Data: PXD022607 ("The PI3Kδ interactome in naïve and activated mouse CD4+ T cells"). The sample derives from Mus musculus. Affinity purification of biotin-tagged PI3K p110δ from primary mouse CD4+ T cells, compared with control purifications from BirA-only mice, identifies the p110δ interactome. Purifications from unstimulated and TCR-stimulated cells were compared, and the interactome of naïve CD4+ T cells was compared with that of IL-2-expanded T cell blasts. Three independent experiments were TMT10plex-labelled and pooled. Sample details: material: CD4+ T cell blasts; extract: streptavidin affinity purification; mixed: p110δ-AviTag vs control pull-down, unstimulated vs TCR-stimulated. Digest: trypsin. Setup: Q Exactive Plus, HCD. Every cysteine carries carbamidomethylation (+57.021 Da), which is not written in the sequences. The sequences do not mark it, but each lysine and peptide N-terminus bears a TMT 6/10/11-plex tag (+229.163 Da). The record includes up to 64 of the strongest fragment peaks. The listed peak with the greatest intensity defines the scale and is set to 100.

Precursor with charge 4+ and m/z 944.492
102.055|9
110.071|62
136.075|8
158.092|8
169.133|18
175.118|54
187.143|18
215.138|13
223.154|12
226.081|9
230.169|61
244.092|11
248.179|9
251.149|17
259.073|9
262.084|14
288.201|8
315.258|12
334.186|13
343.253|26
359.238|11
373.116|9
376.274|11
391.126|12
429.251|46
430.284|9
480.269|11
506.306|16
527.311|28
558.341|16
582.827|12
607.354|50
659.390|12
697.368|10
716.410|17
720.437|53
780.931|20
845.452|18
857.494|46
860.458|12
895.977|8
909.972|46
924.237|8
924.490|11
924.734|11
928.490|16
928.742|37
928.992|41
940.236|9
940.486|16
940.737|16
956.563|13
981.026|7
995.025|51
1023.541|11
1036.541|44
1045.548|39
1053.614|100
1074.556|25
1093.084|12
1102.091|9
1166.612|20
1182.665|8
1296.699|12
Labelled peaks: 175.118 [y1+ +R]; 288.201 [y2+ +L]; 359.238 [y3+ +A]; 506.306 [y4+ +F]; 607.354 [y5+ +T]; 720.437 [y6+ +L]; 857.494 [y7+ +H]; 429.251 [y7++]; 956.563 [y8+ +V]; 1053.614 [y9+ +P]; 527.311 [y9++]; 1182.665 [y10+ +E]; 1296.699 [y11+ +N]; 343.253 [b1+ +L]; 430.284 [b2+ +S]; 558.341 [b3+ +Q]; 659.390 [b4+ +T]; 860.458 [b6+ +SN]; 1074.556 [b8+ +VD]; 716.410 [b9++ +K]; 780.931 [b10++ +E]; 845.452 [b11++ +E]; 909.972 [b12++ +E]; 995.025 [b14++ +AV]; 1045.548 [b15++ +T]; 1102.091 [b16++ +I]; 1166.612 [b17++ +E]; 158.092 [y1-NH3+]; 582.827 [y10-H2O++]; 1036.541 [b15-H2O++]; 1093.084 [b16-H2O++]; 315.258 [a1+]; 928.490 [precursor-CH4SO++++]; 940.236 [precursor-NH3++++]; 187.143 [internal TI-CO]; 215.138 [internal TI]; 223.154 [internal HL-CO]; 226.081 [internal NE-H2O]; 244.092 [internal NE]; 251.149 [internal HL]; 262.084 [internal M(+15.99)N]; 334.186 [internal PVH]; 373.116 [internal EM(+15.99)N-H2O]; 391.126 [internal EM(+15.99)N]; 102.055 [imm E]; 110.071 [imm H]; 230.169 [intact tag]; 928.742 [precursor-CH4SO++++ isotope]; 928.992 [precursor-CH4SO++++ 2nd isotope]; 940.486 [precursor-NH3++++ isotope]; 940.737 [precursor-NH3++++ 2nd isotope]
Candidate peptides:
#1 LSQTSNVDKEEEAVTIEM(+15.99)NEPVHLTFALR | 0.99
Modified residues: oxidation on M18
Chemical formula: C158[13C]8H270N40[15N]2O55S
Calculated monoisotopic mass: 3773.9552 Da
Share of listed intensity explained: 90%
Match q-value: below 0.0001
Protein's organism: Mus musculus
Neutral mass: 3773.939 Da